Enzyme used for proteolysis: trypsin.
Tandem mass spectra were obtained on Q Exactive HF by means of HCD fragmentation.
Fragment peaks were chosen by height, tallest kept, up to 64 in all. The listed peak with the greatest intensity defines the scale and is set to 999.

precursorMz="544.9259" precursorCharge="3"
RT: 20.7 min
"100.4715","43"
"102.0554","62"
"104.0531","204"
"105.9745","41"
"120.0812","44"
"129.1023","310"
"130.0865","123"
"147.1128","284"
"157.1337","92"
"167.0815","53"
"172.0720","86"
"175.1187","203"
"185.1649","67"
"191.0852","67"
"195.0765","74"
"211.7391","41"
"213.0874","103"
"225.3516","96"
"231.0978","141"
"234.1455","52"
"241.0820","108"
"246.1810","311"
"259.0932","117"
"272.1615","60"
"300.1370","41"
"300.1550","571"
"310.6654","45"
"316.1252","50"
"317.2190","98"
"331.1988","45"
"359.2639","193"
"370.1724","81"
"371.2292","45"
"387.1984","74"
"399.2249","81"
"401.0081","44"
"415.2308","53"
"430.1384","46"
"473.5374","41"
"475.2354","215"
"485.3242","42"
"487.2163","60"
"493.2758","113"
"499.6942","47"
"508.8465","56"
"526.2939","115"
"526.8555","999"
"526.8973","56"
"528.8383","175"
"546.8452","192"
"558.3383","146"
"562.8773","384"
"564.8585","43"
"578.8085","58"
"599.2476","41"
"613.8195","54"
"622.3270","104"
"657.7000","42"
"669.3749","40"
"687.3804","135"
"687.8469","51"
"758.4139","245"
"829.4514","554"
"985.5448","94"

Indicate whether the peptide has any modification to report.
Nope.

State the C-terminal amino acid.
Lysine, K.

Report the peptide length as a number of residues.
The peptide is 16 residues long.

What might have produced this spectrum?
EEMSGNGVAAEARPSK
Estimated confidence: firm

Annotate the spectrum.
102.06 (a1), 104.05 (imm M), 129.10 (y1-18), 130.09 (y1-17), 147.11 (y1), 231.10 (a2), 234.15 (y2), 241.08 (b2-18), 259.09 (b2), 316.13 (internal-SGNG), 331.20 (y3), 415.23 (y8^2+), 493.28 (y10^2+), 558.34 (y5), 578.81 (y12^2+), 622.33 (y13^2+), 669.37 (y6-18), 687.38 (y6), 687.85 (y14^2+), 758.41 (y7), 829.45 (y8), 985.54 (y10)